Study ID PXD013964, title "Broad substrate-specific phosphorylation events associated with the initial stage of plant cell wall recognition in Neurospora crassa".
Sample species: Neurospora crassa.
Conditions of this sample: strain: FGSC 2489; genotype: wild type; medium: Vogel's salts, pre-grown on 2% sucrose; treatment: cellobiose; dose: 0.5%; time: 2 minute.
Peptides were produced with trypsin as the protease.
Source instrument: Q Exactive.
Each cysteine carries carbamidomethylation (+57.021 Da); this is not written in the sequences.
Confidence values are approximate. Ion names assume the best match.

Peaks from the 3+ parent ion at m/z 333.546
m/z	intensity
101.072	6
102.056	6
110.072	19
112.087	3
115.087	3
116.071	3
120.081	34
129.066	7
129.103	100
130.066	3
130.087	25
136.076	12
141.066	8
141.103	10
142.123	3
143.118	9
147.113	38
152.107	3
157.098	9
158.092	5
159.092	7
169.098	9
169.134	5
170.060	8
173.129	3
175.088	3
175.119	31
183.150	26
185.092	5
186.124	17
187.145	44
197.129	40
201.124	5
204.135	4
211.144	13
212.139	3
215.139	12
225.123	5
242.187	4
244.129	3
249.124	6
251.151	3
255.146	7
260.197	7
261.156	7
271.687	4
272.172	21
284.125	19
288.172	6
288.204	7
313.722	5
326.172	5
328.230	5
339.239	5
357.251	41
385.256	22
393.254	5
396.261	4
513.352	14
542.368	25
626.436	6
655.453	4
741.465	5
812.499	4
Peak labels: {"147.113": "y1 +K", "260.197": "y2 +I", "357.251": "y3 +P", "542.368": "y5 +GK", "271.687": "y5^2", "655.453": "y6 +L", "328.230": "y6^2", "129.103": "y1-18", "130.087": "y1-17", "242.187": "y2-18", "339.239": "y3-18", "225.123": "b2-18", "326.172": "b3-18", "102.056": "a1", "215.139": "a2", "396.261": "internal LGKP"}
Peptide: ELTLGKPIK, probability 0.99
Modified residues: none
Calculated mass: 997.6172 Da
Explained intensity: 37%
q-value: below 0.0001
Source protein: Probable endonuclease LCL3 (NCU02134, Q7SE42)
Precursor neutral mass: 997.616 Da
Order taken from the database: E1-T3, G5-K6